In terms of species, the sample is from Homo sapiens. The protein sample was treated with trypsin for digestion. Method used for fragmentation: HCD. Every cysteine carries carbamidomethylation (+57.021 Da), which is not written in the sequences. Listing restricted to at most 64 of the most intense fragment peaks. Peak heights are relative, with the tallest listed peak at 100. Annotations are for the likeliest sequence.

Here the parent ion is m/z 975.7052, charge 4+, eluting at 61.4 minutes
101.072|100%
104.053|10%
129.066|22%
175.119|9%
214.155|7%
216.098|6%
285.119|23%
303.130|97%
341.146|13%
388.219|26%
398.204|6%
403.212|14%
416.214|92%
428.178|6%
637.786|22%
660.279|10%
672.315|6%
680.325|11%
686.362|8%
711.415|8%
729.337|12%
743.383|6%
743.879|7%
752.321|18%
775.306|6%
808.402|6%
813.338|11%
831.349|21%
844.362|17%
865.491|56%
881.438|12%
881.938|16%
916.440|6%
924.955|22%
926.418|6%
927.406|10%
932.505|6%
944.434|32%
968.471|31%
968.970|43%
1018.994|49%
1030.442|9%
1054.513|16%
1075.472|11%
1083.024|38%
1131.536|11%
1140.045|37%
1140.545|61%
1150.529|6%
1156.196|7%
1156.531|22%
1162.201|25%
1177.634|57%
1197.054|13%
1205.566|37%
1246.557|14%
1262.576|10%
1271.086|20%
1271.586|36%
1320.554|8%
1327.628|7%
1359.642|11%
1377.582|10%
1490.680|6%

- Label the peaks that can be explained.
  y1 +R (175.119), y6 (711.415), y8 +PG (865.491), y11 +PSQ (1177.634), y13 2+ +GH (686.362), y14 2+ +N (743.383), y16 2+ +FE (881.438), y17 2+ +S (924.955), y18 2+ +S (968.471), y19 2+ +T (1018.994), y20 2+ +A (1054.513), y21 2+ +G (1083.024), y22 2+ +N (1140.045), y23 2+ +M (1205.566), y24 2+ +M (1271.086), y25 2+ +L (1327.628), y33 3+ (1162.201), y36 3+ +SQI (1271.586), b3 +SSQ (303.130), b4 +I (416.214), b9 (944.434), b12 +SSQ (1246.557), b13 +L (1359.642), b14 +M (1490.680), y17-NH3 2+ (916.440), y22-NH3 2+ (1131.536), y23-NH3 2+ (1197.054), y24-NH3 2+ (1262.576), b3-H2O (285.119), b4-H2O (398.204), b9-H2O (926.418), b9-NH3 (927.406), a4 (388.219), int GA (129.066), int SQ (216.098), int PEN (341.146), int PENS (428.178), imm(Q) (101.072), imm(M) (104.053), y14 2+ isotope (743.879), y16 2+ isotope (881.938), y18 2+ isotope (968.970), y22 2+ isotope (1140.545)

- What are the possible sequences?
  1) SSQIPENSTSSQLMMNGATSSFENGHPSQPGPPQLTR, probability 99%

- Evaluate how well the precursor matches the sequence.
  Theoretical m/z = 975.7035, thus error = +1.7 ppm.